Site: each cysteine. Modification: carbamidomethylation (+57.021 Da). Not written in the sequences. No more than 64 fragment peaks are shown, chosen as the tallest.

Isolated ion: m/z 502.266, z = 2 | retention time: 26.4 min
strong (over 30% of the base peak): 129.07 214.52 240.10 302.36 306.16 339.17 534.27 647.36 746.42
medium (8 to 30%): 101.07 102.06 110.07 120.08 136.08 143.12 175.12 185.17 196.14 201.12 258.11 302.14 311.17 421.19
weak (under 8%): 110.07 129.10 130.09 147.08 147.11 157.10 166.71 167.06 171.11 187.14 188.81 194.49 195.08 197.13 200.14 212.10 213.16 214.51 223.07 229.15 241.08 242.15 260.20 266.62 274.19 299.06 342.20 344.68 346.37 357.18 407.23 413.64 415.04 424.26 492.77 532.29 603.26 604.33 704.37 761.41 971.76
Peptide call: EQVIIDMR [0.99]
Theoretical neutral mass: 1002.5168 Da
Backbone bonds with an ion: 6 of 7
Neutral mass: 1002.517 Da
What each peak is: 306.16 y2; 534.27 y4; 240.10 b2-H2O; 647.36 y5; 746.42 y6; 339.17 b3-H2O; 258.11 b2; 421.19 y3; 175.12 y1; 102.06 a1; 185.17 internal VI-CO; 101.07 imm. Q; 357.18 b3; 213.16 internal VI; 241.08 b2-NH3; 342.20 internal IID

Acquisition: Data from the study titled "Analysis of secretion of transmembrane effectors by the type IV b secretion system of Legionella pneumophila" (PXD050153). In terms of species, the sample is from Legionella pneumophila. Sucrose gradient membrane fractionation into 12 fractions, optional 8 M urea extraction, SDS-PAGE, in-gel trypsin/chymotrypsin digestion; Easy-nLC 1200 reversed phase 57 or 87 min gradient, Q Exactive HF data-dependent HCD. Digestion was done with trypsin. Fragmentation was done with HCD.